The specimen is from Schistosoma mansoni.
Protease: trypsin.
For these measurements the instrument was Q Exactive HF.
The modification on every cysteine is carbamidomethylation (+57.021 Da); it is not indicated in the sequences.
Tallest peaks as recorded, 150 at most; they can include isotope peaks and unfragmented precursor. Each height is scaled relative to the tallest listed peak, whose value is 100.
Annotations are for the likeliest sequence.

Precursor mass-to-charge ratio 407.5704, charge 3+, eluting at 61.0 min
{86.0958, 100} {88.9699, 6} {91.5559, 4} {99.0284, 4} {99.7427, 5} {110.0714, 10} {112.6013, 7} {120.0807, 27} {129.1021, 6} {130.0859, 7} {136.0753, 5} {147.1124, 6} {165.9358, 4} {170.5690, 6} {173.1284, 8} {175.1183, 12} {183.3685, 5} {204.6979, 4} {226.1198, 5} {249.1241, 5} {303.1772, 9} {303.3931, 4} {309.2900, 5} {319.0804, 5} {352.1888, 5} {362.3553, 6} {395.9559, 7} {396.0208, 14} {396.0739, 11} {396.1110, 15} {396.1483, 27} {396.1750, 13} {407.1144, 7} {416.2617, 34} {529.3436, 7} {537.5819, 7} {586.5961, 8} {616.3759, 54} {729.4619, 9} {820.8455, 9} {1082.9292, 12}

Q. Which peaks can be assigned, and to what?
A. y1 at 175.1183, y2 at 303.1772, y3 at 416.2617, y4 at 529.3436, y5 at 616.3759, y6 at 729.4619, internal TF at 249.1241, imm(L/I) at 86.0958, imm(F) at 120.0807

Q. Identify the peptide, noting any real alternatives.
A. TATFAISILQR
Confidence: 99%
Next best: nothing close

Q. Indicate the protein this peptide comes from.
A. RNA helicase (G4LXB6), residues 70 to 80.